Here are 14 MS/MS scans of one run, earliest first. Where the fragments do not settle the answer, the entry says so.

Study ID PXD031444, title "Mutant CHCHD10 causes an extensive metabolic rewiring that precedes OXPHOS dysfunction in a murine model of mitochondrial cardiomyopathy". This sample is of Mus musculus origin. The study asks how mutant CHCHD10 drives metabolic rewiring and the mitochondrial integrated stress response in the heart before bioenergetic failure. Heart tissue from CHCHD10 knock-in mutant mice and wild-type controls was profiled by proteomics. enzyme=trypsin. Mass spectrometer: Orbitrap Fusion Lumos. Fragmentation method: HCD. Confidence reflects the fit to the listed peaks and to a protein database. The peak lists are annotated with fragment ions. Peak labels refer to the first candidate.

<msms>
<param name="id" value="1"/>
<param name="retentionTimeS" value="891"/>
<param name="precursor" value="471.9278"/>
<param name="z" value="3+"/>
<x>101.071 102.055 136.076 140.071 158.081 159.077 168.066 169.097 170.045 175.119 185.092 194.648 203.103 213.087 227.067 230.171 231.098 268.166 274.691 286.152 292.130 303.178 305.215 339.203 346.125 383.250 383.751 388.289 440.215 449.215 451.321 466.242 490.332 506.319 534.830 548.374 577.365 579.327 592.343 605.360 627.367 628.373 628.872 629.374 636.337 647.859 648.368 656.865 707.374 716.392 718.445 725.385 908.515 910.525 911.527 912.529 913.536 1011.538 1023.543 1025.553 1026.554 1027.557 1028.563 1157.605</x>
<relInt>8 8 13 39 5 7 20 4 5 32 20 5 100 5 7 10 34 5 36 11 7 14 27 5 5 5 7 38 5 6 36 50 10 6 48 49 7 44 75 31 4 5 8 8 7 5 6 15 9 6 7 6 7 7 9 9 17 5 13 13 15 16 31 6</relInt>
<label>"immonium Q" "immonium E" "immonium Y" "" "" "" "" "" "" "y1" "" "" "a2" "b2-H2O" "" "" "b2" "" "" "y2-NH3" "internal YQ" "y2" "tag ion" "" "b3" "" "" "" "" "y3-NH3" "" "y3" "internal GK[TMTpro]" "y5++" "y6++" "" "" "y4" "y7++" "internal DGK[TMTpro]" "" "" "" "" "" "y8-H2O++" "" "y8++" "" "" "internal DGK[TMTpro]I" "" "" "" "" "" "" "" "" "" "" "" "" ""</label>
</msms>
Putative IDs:
#1 TEDGK[TMTpro]IYQR	0.99
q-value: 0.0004 | Measured neutral mass: 1412.762 Da

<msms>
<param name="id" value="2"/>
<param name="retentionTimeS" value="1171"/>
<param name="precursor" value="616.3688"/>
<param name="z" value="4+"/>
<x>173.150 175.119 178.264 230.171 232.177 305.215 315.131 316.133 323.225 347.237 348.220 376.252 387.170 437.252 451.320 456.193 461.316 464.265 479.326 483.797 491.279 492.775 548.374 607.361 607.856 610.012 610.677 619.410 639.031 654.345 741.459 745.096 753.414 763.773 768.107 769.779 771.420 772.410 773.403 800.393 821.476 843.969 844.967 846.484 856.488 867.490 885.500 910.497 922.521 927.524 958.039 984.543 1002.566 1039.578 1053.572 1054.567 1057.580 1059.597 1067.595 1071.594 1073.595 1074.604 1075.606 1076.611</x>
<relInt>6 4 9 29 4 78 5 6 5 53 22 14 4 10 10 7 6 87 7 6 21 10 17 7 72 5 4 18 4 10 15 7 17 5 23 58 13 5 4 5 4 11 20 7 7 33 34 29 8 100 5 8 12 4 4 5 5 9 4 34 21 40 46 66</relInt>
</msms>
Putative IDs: no reliable match
Measured neutral mass: 2461.446 Da

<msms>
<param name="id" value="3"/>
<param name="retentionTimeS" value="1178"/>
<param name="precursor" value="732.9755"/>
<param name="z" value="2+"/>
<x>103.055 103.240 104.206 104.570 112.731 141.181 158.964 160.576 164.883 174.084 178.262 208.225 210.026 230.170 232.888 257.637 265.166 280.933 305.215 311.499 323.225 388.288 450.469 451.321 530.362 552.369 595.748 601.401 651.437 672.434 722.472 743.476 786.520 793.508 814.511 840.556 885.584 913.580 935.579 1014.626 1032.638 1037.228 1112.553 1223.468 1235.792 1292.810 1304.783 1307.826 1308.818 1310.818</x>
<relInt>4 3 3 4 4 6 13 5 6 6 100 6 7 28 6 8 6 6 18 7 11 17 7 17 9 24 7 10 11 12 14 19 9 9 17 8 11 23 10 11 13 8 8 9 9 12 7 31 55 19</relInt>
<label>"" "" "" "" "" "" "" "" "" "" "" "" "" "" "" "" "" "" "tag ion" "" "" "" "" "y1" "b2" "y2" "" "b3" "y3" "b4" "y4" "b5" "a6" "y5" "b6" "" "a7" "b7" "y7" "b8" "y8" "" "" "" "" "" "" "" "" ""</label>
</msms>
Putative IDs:
#1 K[TMTpro]PAAAAVTK[TMTpro]	0.90
#2 [TMTpro]-KPAAAAVTK[TMTpro]	0.10
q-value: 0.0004 | Measured neutral mass: 1463.936 Da

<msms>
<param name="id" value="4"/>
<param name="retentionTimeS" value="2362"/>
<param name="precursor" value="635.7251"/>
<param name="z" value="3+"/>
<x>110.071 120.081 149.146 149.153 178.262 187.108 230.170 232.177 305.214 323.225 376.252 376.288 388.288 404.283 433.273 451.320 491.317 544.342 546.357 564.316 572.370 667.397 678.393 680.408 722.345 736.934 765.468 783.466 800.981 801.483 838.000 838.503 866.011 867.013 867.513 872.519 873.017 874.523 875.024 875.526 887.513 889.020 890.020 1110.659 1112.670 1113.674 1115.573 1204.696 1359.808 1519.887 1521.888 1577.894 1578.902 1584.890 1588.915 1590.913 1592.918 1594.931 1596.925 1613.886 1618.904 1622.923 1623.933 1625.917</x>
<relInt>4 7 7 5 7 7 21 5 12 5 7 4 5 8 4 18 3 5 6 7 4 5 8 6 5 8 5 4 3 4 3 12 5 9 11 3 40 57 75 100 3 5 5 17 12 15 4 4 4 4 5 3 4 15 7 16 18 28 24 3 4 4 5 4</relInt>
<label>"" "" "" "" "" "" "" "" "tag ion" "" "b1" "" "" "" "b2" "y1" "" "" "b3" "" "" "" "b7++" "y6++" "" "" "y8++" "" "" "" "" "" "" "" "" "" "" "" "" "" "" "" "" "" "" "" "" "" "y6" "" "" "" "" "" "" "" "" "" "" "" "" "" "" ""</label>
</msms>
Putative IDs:
#1 [TMTpro]-AGIPK[TMTpro]EEVK[TMTpro] with a sodium ion in place of a proton (+21.982 Da); the site is not settled	0.40
Measured neutral mass: 1904.153 Da

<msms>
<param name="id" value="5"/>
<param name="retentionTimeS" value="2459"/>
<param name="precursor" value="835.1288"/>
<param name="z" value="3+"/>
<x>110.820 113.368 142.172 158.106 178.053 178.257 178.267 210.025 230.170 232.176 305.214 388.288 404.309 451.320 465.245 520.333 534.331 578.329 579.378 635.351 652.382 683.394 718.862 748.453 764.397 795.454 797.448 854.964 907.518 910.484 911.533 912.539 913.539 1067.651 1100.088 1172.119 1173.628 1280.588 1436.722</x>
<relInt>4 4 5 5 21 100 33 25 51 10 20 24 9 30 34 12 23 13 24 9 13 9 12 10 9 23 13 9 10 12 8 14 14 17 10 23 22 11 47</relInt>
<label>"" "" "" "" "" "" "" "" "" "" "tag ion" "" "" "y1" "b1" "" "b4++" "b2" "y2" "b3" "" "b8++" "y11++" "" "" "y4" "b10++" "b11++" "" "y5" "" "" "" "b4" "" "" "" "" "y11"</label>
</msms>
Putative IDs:
#1 [TMTpro]-C[Carbamidomethyl]IGK[TMTpro]PGGSLDN[Deamidated]SEQK[TMTpro]	0.99
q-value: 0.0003 | Measured neutral mass: 2502.365 Da

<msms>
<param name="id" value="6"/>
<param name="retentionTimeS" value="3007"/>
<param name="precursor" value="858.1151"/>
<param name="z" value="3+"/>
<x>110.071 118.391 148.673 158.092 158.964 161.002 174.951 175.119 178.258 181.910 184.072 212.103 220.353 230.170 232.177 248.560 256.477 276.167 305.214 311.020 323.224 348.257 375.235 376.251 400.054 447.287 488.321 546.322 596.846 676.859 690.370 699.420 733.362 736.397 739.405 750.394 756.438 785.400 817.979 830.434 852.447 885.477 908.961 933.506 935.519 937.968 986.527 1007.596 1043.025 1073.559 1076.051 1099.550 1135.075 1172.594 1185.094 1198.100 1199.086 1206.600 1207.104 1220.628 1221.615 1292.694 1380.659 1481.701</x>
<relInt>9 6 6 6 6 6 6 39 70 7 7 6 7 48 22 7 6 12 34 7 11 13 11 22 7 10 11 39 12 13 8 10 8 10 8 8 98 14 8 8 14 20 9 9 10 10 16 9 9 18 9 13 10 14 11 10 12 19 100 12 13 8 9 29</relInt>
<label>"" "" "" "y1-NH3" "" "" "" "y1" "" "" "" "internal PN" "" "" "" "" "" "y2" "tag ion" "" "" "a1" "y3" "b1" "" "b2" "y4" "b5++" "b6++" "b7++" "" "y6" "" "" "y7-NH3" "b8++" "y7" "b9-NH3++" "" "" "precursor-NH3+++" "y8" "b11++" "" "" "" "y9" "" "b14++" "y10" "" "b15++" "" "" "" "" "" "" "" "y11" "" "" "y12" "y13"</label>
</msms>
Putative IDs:
#1 [TMTpro]-AAD[Dehydrated]K[TMTpro]DTC[Carbamidomethyl]FSTEGPNLVTR	0.45
#2 [TMTpro]-AADK[TMTpro]D[Dehydrated]TC[Carbamidomethyl]FSTEGPNLVTR	0.45
Measured neutral mass: 2571.323 Da

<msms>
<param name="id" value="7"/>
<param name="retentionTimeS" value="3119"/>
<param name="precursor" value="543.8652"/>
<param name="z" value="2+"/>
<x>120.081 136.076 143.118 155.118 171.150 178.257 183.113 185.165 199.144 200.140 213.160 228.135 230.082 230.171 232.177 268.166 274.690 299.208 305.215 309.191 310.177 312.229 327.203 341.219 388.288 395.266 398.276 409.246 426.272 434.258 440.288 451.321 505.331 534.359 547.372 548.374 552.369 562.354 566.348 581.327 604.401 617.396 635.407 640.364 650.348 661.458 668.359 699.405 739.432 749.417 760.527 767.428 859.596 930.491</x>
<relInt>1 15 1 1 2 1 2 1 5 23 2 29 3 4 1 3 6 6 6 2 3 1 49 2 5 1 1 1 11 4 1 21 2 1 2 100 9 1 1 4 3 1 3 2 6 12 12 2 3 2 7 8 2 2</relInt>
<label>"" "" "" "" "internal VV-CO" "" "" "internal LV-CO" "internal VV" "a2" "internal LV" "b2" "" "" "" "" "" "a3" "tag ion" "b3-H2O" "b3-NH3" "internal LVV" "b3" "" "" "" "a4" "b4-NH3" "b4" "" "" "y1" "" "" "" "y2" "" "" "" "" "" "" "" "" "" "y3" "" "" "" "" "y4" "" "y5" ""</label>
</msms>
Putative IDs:
#1 NLVVIPK[TMTpro]	0.98
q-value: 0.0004 | Measured neutral mass: 1085.716 Da

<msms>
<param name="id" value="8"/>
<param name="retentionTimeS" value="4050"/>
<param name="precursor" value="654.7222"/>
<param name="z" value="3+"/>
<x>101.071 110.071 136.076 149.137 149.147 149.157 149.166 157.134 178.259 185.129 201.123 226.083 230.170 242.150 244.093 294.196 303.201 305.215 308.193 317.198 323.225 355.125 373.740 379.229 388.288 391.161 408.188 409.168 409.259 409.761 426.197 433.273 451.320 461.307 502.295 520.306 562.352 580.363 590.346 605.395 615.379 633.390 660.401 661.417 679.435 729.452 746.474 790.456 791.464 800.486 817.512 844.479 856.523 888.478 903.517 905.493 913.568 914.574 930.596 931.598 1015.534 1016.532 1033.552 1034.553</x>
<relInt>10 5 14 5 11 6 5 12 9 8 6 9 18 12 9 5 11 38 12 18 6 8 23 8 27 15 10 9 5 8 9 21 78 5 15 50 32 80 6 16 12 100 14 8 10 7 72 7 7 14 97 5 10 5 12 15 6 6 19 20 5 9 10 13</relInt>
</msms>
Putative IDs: not identified
Measured neutral mass: 1961.145 Da

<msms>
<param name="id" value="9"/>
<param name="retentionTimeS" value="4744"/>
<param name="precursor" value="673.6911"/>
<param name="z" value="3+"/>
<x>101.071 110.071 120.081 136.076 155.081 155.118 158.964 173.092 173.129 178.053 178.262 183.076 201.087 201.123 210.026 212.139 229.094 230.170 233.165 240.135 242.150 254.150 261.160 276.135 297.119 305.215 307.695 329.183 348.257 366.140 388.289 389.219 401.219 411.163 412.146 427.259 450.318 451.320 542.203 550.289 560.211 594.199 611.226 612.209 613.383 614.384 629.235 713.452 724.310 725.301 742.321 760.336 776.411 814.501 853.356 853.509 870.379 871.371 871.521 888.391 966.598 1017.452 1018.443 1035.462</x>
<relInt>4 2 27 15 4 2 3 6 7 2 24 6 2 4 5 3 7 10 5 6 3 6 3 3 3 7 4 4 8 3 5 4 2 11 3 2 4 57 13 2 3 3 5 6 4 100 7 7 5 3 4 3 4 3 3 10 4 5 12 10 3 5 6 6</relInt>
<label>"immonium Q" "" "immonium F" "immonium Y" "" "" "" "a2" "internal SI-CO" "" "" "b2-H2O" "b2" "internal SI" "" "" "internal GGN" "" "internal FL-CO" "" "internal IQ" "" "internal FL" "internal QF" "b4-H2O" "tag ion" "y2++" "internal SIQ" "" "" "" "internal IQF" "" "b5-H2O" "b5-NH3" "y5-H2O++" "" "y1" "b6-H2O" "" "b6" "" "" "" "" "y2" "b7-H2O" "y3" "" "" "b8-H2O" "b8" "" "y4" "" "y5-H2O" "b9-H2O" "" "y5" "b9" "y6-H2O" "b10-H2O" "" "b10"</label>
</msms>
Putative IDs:
#1 EAGGNMSIQFLGTVYK[TMTpro]	0.99
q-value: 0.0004 | Measured neutral mass: 2018.051 Da

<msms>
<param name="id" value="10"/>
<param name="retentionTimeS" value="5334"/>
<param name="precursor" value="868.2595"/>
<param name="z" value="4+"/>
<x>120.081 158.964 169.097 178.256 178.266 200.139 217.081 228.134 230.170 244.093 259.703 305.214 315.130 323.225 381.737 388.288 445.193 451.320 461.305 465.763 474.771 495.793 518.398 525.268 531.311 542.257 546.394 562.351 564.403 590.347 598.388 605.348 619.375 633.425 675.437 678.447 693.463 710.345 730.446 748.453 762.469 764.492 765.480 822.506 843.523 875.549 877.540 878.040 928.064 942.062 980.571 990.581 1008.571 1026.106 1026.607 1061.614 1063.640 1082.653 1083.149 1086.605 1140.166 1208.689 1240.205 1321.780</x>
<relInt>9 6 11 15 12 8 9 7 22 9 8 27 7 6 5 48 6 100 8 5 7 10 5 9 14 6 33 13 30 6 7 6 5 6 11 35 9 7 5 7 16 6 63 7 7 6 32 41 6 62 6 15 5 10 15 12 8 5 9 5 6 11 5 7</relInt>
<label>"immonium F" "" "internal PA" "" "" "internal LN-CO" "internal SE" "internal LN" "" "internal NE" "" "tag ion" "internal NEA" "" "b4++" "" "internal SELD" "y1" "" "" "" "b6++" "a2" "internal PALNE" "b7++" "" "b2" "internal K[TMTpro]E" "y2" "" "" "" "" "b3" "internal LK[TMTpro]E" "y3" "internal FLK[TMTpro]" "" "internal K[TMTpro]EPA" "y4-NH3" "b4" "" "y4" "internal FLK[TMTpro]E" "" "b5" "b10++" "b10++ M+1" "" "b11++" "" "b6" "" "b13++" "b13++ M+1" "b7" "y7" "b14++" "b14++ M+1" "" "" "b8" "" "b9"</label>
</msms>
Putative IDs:
#1 K[TMTpro]ISELDAFLK[TMTpro]EPALNEANLSNLK[TMTpro]	0.90
#2 [TMTpro]-KISELDAFLK[TMTpro]EPALNEANLSNLK[TMTpro]	0.10
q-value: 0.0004 | Measured neutral mass: 3469.009 Da

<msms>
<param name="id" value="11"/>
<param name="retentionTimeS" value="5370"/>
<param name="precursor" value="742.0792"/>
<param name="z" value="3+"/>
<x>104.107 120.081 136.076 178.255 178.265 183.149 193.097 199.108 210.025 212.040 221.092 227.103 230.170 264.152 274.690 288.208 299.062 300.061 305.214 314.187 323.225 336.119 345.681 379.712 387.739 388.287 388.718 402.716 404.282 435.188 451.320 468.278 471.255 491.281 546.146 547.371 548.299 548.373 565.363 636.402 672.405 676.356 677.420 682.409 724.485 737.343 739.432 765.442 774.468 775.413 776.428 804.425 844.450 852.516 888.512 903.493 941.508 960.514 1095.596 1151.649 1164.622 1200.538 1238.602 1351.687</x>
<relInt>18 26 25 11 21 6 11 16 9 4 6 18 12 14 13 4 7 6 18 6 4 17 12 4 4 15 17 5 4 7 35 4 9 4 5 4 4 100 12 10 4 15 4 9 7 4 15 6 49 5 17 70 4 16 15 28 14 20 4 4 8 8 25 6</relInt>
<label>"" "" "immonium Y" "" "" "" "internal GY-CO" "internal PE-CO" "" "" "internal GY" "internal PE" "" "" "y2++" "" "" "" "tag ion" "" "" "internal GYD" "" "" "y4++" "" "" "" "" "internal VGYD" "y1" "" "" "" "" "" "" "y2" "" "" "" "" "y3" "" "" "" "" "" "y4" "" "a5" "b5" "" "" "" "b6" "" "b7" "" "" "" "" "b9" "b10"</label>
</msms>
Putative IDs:
#1 [TMTpro]-GMN[Ammonia-loss]TLVGYDLVPEPK[TMTpro]	0.65
Measured neutral mass: 2223.216 Da

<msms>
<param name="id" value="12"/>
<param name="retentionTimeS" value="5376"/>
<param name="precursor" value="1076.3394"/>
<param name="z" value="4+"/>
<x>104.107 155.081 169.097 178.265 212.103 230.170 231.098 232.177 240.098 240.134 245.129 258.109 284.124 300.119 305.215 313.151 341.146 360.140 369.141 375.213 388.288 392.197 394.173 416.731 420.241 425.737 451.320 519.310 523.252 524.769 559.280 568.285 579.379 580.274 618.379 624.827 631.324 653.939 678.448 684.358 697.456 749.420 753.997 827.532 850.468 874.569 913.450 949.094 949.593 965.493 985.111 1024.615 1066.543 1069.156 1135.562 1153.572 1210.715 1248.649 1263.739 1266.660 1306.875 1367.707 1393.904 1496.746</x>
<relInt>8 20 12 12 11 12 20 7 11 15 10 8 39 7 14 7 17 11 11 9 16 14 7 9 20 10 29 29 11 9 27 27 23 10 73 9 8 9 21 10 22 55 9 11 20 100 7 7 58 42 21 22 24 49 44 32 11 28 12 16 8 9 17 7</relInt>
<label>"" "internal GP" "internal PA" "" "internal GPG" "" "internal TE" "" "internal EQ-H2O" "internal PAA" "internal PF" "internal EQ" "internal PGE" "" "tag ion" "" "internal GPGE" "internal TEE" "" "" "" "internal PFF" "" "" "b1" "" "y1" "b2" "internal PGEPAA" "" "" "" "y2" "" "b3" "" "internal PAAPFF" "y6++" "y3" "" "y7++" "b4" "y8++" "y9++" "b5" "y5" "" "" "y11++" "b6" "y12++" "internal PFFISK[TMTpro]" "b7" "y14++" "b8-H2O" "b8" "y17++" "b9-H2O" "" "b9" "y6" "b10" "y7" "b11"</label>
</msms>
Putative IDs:
#1 [TMTpro]-DVVMTDTSITEEQAGPGEPAAPFFISK[TMTpro]PVVQK[TMTpro] isolated at M+1	0.98
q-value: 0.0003 | Measured neutral mass: 4301.328 Da (M+1 peak)

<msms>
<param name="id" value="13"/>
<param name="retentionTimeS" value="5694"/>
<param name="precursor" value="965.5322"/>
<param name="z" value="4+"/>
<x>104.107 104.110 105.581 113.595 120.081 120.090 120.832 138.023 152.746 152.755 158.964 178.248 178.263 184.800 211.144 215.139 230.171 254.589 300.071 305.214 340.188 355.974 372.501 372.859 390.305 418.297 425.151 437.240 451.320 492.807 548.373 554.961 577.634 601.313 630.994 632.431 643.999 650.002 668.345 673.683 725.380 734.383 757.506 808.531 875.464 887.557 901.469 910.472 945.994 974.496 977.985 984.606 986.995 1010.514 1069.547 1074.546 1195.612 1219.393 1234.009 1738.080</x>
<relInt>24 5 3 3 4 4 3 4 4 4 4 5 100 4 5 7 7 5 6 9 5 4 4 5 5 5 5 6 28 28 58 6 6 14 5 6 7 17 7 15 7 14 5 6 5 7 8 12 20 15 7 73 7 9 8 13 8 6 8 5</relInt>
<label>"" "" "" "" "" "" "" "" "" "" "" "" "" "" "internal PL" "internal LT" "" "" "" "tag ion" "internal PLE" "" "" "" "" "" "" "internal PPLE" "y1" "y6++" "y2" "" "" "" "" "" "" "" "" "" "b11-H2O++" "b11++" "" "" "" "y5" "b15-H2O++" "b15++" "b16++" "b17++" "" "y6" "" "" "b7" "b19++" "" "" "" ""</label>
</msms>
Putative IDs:
#1 [TMTpro]-SSVC[Carbamidomethyl]PPHPLTSPPSAAGAELGALTASIPPLEPK[TMTpro] isolated at M+1	0.90
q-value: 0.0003 | Measured neutral mass: 3858.100 Da (M+1 peak)

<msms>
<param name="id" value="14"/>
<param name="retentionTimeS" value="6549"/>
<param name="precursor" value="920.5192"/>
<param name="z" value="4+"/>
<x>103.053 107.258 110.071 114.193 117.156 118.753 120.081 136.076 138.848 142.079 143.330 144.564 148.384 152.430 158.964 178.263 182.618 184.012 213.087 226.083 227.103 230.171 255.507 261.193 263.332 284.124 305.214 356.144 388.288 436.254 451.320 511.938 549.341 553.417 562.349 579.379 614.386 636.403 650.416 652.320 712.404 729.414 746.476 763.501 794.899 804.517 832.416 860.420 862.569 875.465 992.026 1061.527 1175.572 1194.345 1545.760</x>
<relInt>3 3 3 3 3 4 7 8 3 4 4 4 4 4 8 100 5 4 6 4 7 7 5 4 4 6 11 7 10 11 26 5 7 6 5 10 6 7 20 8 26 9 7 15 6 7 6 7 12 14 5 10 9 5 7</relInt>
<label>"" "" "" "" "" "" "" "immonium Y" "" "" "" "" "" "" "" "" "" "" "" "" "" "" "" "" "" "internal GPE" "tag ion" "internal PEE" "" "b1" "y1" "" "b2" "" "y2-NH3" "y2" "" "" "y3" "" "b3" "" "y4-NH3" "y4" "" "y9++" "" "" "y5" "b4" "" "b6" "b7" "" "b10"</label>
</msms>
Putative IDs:
#1 [TMTpro]-MLYYGENQELGPEEIAEK[TMTpro]LVLAQK[TMTpro] isolated at M+1	0.99
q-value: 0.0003 | Measured neutral mass: 3678.048 Da (M+1 peak)